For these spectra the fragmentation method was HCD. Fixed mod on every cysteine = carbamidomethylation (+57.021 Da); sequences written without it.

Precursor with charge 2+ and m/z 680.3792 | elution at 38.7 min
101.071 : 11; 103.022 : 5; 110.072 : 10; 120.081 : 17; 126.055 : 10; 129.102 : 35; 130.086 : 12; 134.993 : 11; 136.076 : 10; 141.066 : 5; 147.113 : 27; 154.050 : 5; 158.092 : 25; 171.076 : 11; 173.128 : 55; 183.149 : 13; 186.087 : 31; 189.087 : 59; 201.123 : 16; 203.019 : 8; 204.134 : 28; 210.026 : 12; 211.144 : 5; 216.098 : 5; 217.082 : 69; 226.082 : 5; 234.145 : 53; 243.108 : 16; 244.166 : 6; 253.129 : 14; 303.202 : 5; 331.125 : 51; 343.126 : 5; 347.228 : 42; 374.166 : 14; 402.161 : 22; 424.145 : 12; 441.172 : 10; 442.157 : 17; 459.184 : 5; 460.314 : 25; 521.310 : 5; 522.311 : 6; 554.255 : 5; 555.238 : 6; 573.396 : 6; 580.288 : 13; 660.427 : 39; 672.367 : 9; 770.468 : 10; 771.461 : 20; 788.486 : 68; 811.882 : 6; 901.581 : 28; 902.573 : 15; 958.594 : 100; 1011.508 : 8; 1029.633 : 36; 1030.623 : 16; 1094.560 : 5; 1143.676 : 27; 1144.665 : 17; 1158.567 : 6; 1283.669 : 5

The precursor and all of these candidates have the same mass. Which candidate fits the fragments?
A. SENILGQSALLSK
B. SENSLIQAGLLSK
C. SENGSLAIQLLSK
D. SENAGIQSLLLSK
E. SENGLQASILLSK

It's D: SENAGIQSLLLSK. Matching b and y ions: 8 for A, 8 for B, 8 for C, 15 for D and 10 for E.

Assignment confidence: confident
Matched peaks: 958.59 y9, 217.08 b2, 788.49 y7, 189.09 a2, 173.13 int SL-CO, 234.15 y2, 331.13 b3, 347.23 y3, 660.43 y6, 1029.63 y10, 129.10 y1-H2O, 186.09 int NA, 901.58 y8, 1143.68 y11, 147.11 y1, 460.31 y4, 158.09 int NA-CO, 402.16 b4, 771.46 y7-NH3, 442.16 b5-NH3, 243.11 int NAG, 201.12 int SL, 374.17 a4, 130.09 y1-NH3, 101.07 Imm-Q, 441.17 b5-H2O, 555.24 b6-NH3, 573.40 y5, 459.18 b5, 216.10 int QS, 554.26 b6-H2O